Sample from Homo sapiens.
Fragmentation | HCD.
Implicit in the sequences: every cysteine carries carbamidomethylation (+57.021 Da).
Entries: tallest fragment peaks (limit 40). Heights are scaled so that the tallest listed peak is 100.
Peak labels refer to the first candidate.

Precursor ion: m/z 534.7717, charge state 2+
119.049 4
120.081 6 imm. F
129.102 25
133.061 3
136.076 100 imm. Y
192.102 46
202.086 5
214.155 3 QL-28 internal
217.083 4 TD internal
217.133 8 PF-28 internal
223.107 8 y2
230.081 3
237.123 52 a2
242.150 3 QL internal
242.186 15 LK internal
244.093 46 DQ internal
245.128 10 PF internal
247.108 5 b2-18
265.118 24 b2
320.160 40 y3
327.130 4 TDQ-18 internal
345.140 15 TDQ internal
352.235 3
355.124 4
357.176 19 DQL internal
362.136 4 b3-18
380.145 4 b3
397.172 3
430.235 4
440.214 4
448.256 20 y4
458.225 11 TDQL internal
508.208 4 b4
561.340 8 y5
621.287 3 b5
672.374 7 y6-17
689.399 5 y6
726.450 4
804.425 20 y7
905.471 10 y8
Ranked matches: {"YTDQLKPFG": "almost certain"}
Mods: none | Elemental formula: C50H73N11O15 | Mass error: +0.1 ppm | Taxon: Homo sapiens